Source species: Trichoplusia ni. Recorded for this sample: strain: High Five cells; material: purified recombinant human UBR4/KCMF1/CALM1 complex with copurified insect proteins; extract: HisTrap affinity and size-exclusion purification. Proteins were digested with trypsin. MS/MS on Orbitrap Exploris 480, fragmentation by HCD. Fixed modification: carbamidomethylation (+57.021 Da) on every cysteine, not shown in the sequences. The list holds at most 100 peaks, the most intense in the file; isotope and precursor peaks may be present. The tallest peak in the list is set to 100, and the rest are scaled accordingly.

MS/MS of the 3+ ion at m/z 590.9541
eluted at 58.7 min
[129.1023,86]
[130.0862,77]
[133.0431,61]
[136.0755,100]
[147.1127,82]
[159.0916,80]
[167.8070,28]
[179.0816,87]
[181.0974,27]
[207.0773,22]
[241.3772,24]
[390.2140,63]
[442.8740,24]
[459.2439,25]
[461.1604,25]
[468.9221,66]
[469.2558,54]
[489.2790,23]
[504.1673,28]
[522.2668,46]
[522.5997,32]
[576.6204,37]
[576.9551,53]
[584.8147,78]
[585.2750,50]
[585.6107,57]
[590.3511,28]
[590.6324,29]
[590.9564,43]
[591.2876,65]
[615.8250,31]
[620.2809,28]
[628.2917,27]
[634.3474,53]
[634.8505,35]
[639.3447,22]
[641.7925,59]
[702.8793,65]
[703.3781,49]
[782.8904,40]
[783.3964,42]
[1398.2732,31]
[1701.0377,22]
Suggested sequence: [Carbamyl]-YCHVGRLSHEVGWK
P(correct): 0.90
Mods: carbamylation on the N-terminus; Theoretical neutral mass: 1769.8420 Da; Protein: Large ribosomal subunit protein uL13 (LOC113507777, A0A7E5X019); Protein positions: 137-150; Species: Trichoplusia ni; Order taken from the database: G5-E10, G12-W13
Matched peaks:
y1 147.1127
y3 390.2140
y4 489.2790
y10++ 584.8147
y11++ 634.3474
y12++ 702.8793
y12+++ 468.9221
y13++ 782.8904
y13+++ 522.2668
b1 207.0773
b3 504.1673
b10++ 641.7925
y1-H2O 129.1023
y1-NH3 130.0862
a1 179.0816
precursor-NH3+++ 585.2750
precursor+++ 590.9564
imm C(cam) 133.0431
imm Y 136.0755
imm W 159.0916
y12+++ isotope 469.2558
y13+++ isotope 522.5997
precursor-NH3+++ isotope 585.6107
precursor+++ isotope 591.2876
y11++ isotope 634.8505
y12++ isotope 703.3781
y13++ isotope 783.3964